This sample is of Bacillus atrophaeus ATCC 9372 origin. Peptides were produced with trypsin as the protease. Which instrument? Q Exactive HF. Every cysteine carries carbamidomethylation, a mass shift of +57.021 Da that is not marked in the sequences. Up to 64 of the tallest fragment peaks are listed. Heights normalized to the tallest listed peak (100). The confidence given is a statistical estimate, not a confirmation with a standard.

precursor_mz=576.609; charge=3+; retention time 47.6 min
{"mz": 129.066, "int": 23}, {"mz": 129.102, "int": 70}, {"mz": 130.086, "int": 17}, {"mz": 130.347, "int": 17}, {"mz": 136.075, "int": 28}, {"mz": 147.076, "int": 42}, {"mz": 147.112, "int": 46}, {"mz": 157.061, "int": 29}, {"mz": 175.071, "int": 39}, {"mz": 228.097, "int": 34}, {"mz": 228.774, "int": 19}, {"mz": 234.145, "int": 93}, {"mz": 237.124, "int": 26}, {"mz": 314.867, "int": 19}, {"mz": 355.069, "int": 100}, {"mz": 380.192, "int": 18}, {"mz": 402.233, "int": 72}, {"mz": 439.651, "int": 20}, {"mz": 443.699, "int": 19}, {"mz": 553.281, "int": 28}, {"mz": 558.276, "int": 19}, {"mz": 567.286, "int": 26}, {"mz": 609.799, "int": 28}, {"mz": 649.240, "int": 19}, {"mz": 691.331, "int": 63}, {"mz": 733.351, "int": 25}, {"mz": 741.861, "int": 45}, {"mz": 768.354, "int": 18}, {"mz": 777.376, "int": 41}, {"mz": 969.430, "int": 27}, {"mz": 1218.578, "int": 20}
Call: SSATYEVLDREQDSK (fairly confident)
Modified residues: none
Chemical formula: C71H114N20O30
Theoretical neutral mass: 1726.8010 Da
Cleavages seen: 6 of 14
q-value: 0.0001
Protein: General stress protein (BATR1942_08305, A0ABM5LXG7)
Location: 171-185
Species: Bacillus atrophaeus
Peak identities:
{"mz": 129.066, "int": 23} "unassigned", {"mz": 129.102, "int": 70} "y1-H2O", {"mz": 130.086, "int": 17} "y1-NH3", {"mz": 130.347, "int": 17} "unassigned", {"mz": 136.075, "int": 28} "imm. Y", {"mz": 147.076, "int": 42} "a2", {"mz": 147.112, "int": 46} "y1", {"mz": 157.061, "int": 29} "b2-H2O", {"mz": 175.071, "int": 39} "b2", {"mz": 228.097, "int": 34} "b3-H2O", {"mz": 228.774, "int": 19} "unassigned", {"mz": 234.145, "int": 93} "y2", {"mz": 237.124, "int": 26} "unassigned", {"mz": 314.867, "int": 19} "unassigned", {"mz": 355.069, "int": 100} "unassigned", {"mz": 380.192, "int": 18} "unassigned", {"mz": 402.233, "int": 72} "unassigned", {"mz": 439.651, "int": 20} "unassigned", {"mz": 443.699, "int": 19} "unassigned", {"mz": 553.281, "int": 28} "unassigned", {"mz": 558.276, "int": 19} "unassigned", {"mz": 567.286, "int": 26} "unassigned", {"mz": 609.799, "int": 28} "y10++", {"mz": 649.240, "int": 19} "unassigned", {"mz": 691.331, "int": 63} "y11++", {"mz": 733.351, "int": 25} "y12-NH3++", {"mz": 741.861, "int": 45} "y12++", {"mz": 768.354, "int": 18} "unassigned", {"mz": 777.376, "int": 41} "y13++", {"mz": 969.430, "int": 27} "unassigned", {"mz": 1218.578, "int": 20} "y10"